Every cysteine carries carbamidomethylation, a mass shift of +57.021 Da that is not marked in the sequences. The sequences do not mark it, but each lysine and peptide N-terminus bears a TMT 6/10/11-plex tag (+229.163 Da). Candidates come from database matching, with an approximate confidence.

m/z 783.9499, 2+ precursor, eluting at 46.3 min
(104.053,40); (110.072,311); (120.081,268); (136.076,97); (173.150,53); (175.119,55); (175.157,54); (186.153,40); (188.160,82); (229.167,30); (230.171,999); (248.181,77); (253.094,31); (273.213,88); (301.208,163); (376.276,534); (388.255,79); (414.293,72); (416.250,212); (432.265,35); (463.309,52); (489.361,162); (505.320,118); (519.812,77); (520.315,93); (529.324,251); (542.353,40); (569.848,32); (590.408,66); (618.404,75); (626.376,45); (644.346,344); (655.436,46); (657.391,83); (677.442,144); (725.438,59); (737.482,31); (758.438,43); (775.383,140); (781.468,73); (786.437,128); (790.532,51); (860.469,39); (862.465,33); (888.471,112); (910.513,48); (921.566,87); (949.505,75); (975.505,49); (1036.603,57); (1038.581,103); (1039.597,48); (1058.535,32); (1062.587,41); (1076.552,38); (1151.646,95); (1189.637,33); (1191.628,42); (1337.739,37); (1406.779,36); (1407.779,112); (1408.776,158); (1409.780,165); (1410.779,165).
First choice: WIQEYLEK
Posterior probability: 99%
Modified residues: only the fixed ones
Formula: C69[13C]8H117N13[15N]2O19
Precursor error: -0.4 ppm
Intensity explained: 40%
Bond coverage: 7 of 7
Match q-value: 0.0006
Protein: Stromal cell-derived factor 1 (CXCL12, P48061)
Order not fixed by the main ion series: none
Matched peaks:
136.076	imm. Y
230.171	tag ion
376.276	y1
388.255	a1
416.250	b1
505.320	y2
618.404	y3
657.391	b3
758.438	a4
781.468	y4
786.437	b4
910.513	y5
949.505	b5
1038.581	y6
1062.587	b6
1151.646	y7
1191.628	b7
Apparently also in the isolation window: ALDDMISTLK/2 at m/z 782.95, with b2 414.293, y2 489.361, y3 590.408, b4 644.346, y4 677.442, b5 775.383, b6 888.471, y6 921.566, b7 975.505, b8 1076.552, b9 1189.637

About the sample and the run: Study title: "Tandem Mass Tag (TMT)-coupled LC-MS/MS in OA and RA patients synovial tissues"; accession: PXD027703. Organism(s): Homo sapiens. The sample: run type: fraction series; material: synovial tissue; mixed groups: rheumatoid arthritis pools and osteoarthritis pools; extract: high pH reversed-phase peptide fraction. The digestion used trypsin. Fragment spectra were generated by HCD and measured on Q Exactive.